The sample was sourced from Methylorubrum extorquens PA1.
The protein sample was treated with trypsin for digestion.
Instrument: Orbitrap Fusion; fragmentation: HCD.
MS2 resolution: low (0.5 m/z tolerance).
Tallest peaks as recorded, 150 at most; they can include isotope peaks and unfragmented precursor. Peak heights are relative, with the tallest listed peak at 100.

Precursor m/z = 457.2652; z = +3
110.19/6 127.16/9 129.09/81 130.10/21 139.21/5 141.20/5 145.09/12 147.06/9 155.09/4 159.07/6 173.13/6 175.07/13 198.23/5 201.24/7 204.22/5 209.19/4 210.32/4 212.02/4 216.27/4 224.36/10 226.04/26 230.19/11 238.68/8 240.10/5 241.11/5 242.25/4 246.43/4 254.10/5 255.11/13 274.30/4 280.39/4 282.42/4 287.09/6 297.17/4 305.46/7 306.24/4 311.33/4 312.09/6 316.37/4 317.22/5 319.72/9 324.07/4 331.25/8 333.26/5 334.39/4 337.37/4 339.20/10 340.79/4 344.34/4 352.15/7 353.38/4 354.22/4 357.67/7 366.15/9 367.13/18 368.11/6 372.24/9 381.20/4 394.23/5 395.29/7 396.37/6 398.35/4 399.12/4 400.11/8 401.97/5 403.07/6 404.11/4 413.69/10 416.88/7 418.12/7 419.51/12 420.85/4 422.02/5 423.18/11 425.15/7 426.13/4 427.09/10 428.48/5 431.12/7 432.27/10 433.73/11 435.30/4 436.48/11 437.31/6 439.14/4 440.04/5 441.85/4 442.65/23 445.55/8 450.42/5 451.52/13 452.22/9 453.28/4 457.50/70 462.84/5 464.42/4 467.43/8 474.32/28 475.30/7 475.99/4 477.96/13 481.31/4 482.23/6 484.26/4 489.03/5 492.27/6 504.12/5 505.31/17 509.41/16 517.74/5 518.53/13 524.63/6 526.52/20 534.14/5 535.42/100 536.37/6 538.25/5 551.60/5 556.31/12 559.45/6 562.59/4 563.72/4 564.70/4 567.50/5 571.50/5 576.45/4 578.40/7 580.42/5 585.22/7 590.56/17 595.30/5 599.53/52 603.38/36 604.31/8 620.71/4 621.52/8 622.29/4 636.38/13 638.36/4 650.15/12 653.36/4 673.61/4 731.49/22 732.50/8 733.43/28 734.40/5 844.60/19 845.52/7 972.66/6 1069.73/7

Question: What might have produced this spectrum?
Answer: ATKPQIKEAVER
Confidence: 0.99

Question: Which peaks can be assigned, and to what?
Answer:
175.07: y_1 +R
474.32: y_4 +AVE
603.38: y_5 +E
731.49: y_6 +K
366.15: y_6^2
844.60: y_7 +I
423.18: y_7^2
972.66: y_8 +Q
1069.73: y_9 +P
535.42: y_9^2
599.53: y_10^2 +K
400.11: y_10^3
650.15: y_11^2 +T
433.73: y_11^3
173.13: b_2 +AT
398.35: b_4 +KP
477.96: y_8-H2O^2
509.41: b_5-NH3
145.09: a_2
526.52: y_9-H2O^2 or b_5
451.52: prec-H2O^3
475.30: y_4 M+1
604.31: y_5 M+1
732.50: y_6 M+1
845.52: y_7 M+1

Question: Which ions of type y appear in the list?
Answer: y1, y4, y5, y6, y7, y8, y9, y10 and y11.

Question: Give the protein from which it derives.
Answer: Large ribosomal subunit protein uL23 (rplW, A9W4Q3), residues 37 to 48.

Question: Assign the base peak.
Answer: Ion y_9^2 is the peak at m/z 535.42: the last 9 residues (PQIKEAVER), charge 2+.

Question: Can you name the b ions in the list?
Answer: b2 and b4.